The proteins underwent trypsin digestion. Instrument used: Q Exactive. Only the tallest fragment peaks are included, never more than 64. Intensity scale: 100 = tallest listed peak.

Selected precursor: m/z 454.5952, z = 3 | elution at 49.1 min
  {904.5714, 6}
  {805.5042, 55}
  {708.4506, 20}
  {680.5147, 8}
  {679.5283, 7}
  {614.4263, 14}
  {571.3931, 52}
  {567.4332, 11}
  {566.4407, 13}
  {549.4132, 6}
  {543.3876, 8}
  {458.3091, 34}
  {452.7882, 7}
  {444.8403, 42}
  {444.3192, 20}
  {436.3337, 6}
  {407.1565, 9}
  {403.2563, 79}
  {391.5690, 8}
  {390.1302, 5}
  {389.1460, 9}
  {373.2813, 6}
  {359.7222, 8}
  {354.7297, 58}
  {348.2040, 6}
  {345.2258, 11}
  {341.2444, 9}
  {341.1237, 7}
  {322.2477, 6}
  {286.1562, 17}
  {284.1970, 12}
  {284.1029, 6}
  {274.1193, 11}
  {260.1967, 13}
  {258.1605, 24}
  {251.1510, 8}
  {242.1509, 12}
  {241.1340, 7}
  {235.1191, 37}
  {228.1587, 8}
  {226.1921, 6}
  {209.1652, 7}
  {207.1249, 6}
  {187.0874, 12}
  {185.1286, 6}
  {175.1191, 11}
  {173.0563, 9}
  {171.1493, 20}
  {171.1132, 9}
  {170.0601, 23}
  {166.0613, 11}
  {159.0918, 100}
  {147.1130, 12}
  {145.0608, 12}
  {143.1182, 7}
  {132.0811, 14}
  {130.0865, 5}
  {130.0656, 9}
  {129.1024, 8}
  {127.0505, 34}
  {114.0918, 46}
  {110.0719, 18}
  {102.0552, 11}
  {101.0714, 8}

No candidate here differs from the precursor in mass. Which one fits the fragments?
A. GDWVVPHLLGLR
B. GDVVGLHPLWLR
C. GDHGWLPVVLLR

Candidate A, GDWVVPHLLGLR. b and y ions that find a matching peak: 11 for A, 2 for B and 2 for C.

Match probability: 98%
Peak annotations: 175.1191 y1; 345.2258 y3; 458.3091 y4; 571.3931 y5; 708.4506 y6; 354.7297 y6^2; 805.5042 y7; 403.2563 y7^2; 904.5714 y8; 452.7882 y8^2; 173.0563 b2; 341.1237 b3-18; 145.0608 a2; 143.1182 internal LG-28; 171.1132 internal LG; 207.1249 internal PH-28; 235.1191 internal PH; 251.1510 internal HL; 258.1605 internal WV-28; 284.1970 internal LLG; 286.1562 internal WV; 348.2040 internal PHL; 110.0719 Imm-H; 159.0918 Imm-W